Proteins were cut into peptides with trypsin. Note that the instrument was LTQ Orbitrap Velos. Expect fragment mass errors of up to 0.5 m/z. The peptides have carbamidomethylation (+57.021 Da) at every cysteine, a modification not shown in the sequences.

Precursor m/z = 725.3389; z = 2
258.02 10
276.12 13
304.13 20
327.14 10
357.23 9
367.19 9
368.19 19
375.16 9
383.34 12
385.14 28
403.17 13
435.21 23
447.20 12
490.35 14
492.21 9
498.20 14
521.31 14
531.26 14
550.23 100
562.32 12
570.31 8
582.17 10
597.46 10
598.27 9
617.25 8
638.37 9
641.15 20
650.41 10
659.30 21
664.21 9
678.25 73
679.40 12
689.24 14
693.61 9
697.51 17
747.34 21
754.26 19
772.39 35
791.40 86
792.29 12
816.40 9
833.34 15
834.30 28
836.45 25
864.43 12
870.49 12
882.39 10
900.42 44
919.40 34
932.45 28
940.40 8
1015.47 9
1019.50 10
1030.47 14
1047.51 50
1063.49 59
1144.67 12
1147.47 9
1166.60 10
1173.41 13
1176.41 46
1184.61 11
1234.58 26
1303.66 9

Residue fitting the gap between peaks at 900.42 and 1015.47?
Gap: 115.05 | Match: aspartate (D) | Residue mass: 115.03

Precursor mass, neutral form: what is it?
1448.663 Da; that is (m/z − 1.00728) times 2.

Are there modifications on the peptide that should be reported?
None.

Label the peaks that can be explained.
y2 (304.13), y3 (435.21), y4 (550.23), y5 (678.25), y6 (791.40), y7 (919.40), y8 (1047.51), y9 (1176.41), y10(2+) (638.37), b4 (403.17), b5 (531.26), b6 (659.30), b7 (772.39), b8 (900.42), b9 (1015.47), y8-NH3 (1030.47), b4-H2O (385.14), b8-H2O (882.39), a4 (375.16), y5 iso1 (679.40), y6 iso1 (792.29)

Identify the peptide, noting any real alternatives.
SSVEQQLQDMER (confidence 0.99)

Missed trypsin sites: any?
Missed cleavages: none.

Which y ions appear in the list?
y2, y3, y4, y5, y6, y7, y8, y9 and y10.

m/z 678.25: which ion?
m/z: 678.25 | Ion: y5 | Description: the last 5 residues (QDMER), charge 1+

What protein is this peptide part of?
Reticulon-like protein (CGC20_6545, A0A3Q8IFS1), residues 183 to 194.